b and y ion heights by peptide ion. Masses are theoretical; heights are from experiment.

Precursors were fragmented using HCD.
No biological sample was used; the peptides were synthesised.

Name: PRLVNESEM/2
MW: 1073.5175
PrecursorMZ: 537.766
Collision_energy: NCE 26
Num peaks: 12
150.06 682 y1
254.16 50 b2
279.10 117 y2
355.20 117 b6²⁺
366.13 117 y3
398.72 200 b7²⁺
463.24 383 b8²⁺
466.31 200 b4
580.36 183 b5
709.40 516 b6
796.43 566 b7
925.47 999 b8

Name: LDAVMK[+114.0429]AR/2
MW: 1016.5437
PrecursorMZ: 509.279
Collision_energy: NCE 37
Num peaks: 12
175.12 200 y1
229.12 539 b2
246.16 80 y2
300.16 290 b3
310.17 30 y4²⁺
395.22 20 y6²⁺
488.29 280 y3
619.33 999 y4
718.40 360 y5
772.40 40 b6
789.44 719 y6
904.47 460 y7

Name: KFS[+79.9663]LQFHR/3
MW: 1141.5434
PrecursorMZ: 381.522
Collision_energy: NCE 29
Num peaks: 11
156.59 120 y2²⁺
175.12 599 y1
230.13 80 y3²⁺
276.17 260 b2
294.16 30 y4²⁺
312.18 619 y2
350.70 30 y5²⁺
459.25 999 y3
556.25 60 b4
587.30 270 y4
700.39 60 y5

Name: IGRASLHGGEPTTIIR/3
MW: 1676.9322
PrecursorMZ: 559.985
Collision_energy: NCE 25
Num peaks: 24
175.12 60 y1
288.20 10 y2
350.72 260 y6²⁺
368.22 490 b7²⁺
396.73 230 b8²⁺
401.29 10 y3
425.24 140 b9²⁺
485.28 10 b5
489.76 999 b10²⁺
502.33 40 y4
538.29 40 b11²⁺
540.79 150 y10²⁺
598.37 190 b6
603.38 50 y5
639.33 30 b13²⁺
695.88 30 b14²⁺
700.44 509 y6
735.43 40 b7
752.42 20 b15²⁺
782.93 10 y15²⁺
829.48 30 y7
886.50 80 y8
943.52 280 y9
978.51 70 b10

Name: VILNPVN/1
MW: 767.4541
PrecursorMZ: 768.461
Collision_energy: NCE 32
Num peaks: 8
133.06 40 y1
213.16 350 b2
232.13 90 y2
326.24 110 b3
329.18 999 y3
440.29 120 b4
443.22 200 y4
537.34 110 b5

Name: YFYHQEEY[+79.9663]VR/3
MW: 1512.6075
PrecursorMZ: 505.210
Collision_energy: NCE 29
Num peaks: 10
175.12 200 y1
311.14 100 b2
517.22 110 y3
520.71 879 y7²⁺
602.25 999 y8²⁺
646.26 160 y4
675.78 999 y9²⁺
775.30 180 y5
903.36 100 y6
1040.42 40 y7

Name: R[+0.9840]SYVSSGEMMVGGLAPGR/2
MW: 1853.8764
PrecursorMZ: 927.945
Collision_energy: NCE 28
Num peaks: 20
175.12 40 y1
232.14 30 y2
245.12 80 b2
329.19 719 y3
400.23 380 y4
408.19 260 b3
507.26 40 b4
513.31 30 y5
570.34 80 y6
627.36 559 y7
726.43 320 y8
857.47 290 y9
988.51 320 y10
1117.55 100 y11
1174.57 390 y12
1261.60 440 y13
1348.63 999 y14
1447.70 200 y15
1610.77 40 y16
1697.80 30 y17

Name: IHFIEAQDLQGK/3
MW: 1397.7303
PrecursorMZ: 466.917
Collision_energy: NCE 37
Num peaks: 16
147.11 90 y1
204.13 390 y2
251.15 699 b2
320.68 10 b5²⁺
332.19 180 y3
356.19 10 b6²⁺
380.20 90 y7²⁺
398.22 999 b3
445.28 180 y4
511.30 170 b4
560.30 280 y5
598.31 50 b10²⁺
640.35 150 b5
688.36 30 y6
711.38 40 b6
759.40 20 y7